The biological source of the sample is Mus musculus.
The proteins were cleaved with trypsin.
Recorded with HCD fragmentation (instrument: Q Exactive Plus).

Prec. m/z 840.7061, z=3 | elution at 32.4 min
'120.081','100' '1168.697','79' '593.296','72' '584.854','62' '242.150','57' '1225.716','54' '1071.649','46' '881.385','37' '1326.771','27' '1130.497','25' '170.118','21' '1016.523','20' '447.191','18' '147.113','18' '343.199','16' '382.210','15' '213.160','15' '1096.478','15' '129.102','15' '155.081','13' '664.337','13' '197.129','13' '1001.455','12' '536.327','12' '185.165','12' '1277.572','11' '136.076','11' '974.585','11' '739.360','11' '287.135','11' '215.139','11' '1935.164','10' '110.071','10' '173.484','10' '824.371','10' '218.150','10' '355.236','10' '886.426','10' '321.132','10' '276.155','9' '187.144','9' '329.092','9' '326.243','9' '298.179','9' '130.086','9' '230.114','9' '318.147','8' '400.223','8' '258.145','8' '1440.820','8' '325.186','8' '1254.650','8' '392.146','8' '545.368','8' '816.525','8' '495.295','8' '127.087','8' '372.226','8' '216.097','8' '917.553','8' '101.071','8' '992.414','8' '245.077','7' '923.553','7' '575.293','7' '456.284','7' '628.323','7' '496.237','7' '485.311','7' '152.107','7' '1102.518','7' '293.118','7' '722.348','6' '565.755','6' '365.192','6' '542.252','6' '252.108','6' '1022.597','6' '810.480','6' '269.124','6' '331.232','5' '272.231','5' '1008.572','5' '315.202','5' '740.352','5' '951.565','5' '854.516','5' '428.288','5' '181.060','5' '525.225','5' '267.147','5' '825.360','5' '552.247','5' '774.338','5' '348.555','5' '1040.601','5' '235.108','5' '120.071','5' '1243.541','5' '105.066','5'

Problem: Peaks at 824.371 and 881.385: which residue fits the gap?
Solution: Peak-to-peak difference 57.014; matches glycine (G), residue mass 57.021.

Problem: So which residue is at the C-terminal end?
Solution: That is lysine (K).

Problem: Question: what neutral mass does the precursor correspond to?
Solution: Computed: 2519.096 Da. Method: (m/z − 1.00728) × 3.

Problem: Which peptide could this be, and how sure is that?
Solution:
* INHC[+57.0215]K[+86.0368]FDEFFSQGC[+57.0215]APGYEK, 90%

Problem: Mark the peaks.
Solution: imm. Q 101.07, imm. H 110.07, imm. F 120.08, y1-18 129.10, y1-17 130.09, imm. Y 136.08, y1 147.11, y2-18 258.15, y2 276.16, internal-PGY 318.15, b3 365.19, internal-FDE 392.15, internal-PGYE 447.19, y4 496.24, b4 525.23, b8^2 565.76, y5-18 575.29, y5 593.30, y6 664.34, b5 739.36, y7 824.37, y8 881.39, b6 886.43, y9-17 992.41, b7 1001.46, y10 1096.48, b8 1130.50, y11 1243.54, b9 1277.57

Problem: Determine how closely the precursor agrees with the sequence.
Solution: Compared with the calculated m/z (840.7035), the error amounts to +3.1 ppm.

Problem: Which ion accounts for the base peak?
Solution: It is imm. F at m/z 120.081: the immonium ion of phenylalanine.